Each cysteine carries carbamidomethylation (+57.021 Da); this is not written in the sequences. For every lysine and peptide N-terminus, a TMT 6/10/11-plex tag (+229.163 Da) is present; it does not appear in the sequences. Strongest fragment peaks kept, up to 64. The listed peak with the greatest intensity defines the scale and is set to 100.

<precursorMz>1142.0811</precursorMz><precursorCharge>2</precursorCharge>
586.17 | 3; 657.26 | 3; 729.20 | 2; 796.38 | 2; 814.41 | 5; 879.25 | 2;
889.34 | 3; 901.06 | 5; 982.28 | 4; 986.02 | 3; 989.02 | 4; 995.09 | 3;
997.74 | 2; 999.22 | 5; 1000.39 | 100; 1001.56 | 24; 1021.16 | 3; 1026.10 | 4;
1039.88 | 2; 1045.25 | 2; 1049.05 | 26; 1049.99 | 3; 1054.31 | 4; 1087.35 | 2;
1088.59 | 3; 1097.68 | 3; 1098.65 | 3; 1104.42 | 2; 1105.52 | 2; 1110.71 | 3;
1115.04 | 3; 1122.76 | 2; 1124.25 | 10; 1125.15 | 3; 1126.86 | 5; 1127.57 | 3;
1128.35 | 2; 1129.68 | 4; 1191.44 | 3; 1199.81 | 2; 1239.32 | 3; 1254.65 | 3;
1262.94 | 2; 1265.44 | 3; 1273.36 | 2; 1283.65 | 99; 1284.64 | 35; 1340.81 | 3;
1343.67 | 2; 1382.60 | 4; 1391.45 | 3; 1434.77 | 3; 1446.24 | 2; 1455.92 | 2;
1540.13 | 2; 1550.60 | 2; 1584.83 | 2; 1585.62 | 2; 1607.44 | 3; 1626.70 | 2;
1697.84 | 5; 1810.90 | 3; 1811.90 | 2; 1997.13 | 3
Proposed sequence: NPTDEDVPWPGFILGQTPA (0.75); or anything else (0.25)
Precursor neutral mass: 2282.148 Da
Fragment annotation: {"586.17": "y6", "657.26": "b4", "1000.39": "y10 or b7", "1049.05": "b17²⁺", "1283.65": "y12", "1284.64": "y12+i", "1382.60": "y13", "1584.83": "b12", "1626.70": "y15", "1697.84": "b13", "1810.90": "b14", "1811.90": "b14+i"}

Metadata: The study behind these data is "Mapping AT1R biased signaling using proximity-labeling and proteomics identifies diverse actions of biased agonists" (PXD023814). Source organism: Homo sapiens. Conditions of this sample: material: cells (streptavidin-enriched proximity-labeled proteins); genotype: doxycycline-inducible AT1R-APEX overexpression; extract: biotin-streptavidin enrichment; method: TMT multiplexed labeling, Orbitrap. Enzyme used for proteolysis: trypsin. Fragmentation used: CID. Fragment m/z values are accurate only to about 0.5.